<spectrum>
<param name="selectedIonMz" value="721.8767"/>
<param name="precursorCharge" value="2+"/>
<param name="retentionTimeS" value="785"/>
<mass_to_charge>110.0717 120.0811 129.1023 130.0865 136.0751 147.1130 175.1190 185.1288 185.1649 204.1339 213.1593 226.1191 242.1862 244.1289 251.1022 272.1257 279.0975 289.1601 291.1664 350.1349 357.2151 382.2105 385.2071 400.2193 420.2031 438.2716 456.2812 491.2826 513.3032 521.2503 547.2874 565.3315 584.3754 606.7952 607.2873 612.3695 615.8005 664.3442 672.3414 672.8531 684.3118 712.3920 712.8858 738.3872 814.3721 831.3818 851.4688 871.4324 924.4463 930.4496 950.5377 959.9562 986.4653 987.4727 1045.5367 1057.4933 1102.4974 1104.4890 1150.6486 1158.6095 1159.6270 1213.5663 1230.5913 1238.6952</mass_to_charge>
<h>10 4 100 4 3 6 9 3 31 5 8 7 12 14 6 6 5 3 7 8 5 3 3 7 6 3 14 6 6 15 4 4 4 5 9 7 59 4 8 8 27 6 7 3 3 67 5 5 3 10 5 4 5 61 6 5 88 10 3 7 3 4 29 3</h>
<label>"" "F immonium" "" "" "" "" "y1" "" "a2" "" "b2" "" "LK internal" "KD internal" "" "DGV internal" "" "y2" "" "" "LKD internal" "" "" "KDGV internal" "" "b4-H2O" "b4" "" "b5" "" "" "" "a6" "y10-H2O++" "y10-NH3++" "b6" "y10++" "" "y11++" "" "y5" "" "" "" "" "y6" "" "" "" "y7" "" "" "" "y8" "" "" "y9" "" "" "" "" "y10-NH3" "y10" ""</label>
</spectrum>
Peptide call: VLKDGVFFTM[Oxidation]NR, 99%
Calculated monoisotopic mass: 1441.7388 Da | Mass error: +0.1 ppm | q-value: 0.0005 | Observed mass: 1441.739 Da

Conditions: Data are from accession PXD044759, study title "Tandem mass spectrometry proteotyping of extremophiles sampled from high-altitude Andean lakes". For digestion, trypsin was used. These spectra were measured on Q Exactive HF.